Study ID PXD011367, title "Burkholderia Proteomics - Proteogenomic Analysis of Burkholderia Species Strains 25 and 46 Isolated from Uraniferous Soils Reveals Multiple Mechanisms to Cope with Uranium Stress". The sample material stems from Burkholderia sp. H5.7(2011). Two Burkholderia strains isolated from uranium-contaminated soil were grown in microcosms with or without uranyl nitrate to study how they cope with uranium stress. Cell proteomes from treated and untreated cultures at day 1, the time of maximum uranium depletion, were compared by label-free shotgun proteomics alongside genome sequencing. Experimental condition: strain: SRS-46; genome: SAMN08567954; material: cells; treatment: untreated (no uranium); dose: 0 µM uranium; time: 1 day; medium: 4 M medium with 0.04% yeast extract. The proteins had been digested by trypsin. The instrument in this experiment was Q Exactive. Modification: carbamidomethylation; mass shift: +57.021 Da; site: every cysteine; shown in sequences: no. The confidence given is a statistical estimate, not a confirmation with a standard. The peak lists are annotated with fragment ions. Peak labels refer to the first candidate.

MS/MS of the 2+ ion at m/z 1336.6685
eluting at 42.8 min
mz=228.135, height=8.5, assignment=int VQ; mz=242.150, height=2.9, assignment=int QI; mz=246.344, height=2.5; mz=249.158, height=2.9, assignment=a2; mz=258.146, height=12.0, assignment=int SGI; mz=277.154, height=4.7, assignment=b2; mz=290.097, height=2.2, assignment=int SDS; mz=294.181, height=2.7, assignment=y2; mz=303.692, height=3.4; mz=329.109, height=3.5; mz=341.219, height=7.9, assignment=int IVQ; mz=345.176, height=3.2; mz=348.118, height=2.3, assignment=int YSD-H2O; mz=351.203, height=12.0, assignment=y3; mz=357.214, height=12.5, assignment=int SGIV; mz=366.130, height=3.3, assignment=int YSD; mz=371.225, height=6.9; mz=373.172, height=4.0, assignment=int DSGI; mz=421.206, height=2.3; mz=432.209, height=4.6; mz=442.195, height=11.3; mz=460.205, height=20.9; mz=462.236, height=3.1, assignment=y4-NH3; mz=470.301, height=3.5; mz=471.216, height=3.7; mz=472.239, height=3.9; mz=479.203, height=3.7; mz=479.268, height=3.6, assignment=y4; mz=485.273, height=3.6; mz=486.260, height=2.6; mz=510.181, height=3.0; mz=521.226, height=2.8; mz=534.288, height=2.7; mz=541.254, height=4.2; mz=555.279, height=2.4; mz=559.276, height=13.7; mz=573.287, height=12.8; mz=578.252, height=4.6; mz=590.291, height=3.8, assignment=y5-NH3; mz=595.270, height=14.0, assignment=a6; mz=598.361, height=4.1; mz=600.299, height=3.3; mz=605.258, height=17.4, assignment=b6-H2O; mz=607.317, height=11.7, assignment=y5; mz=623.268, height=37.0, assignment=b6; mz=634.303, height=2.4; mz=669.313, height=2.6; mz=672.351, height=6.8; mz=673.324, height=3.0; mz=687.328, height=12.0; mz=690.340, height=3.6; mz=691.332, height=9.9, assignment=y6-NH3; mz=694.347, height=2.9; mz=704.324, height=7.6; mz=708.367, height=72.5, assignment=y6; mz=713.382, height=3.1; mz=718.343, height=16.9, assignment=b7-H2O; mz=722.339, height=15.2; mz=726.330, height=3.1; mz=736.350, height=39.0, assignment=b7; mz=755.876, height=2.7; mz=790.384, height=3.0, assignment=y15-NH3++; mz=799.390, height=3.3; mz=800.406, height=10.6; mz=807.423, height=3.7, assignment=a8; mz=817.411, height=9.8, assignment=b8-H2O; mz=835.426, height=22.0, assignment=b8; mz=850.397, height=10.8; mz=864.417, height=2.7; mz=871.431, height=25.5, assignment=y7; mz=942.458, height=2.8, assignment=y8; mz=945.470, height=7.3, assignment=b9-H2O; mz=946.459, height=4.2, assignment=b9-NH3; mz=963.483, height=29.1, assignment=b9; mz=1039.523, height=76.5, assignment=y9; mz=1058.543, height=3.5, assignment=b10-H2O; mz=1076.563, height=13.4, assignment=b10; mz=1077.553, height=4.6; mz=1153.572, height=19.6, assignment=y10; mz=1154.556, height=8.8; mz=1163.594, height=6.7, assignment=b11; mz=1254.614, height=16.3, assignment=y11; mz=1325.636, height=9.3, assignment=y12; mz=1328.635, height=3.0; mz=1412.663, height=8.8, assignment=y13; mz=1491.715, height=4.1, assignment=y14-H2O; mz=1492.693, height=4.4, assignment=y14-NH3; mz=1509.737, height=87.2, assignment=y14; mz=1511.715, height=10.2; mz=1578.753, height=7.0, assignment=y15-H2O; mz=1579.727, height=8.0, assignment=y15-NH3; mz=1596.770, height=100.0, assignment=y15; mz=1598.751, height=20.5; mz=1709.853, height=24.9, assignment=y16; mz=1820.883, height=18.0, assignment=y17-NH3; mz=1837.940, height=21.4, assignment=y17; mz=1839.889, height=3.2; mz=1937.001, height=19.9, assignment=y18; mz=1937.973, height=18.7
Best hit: IYSDSGIVQISPSATNPAYTQQGFK
ID confidence: near certain
Calculated monoisotopic mass: 2671.3130 Da
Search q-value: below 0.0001
Precursor neutral mass: 2671.322 Da
Order taken from the database: I1-Y2, S3-G6, F24-K25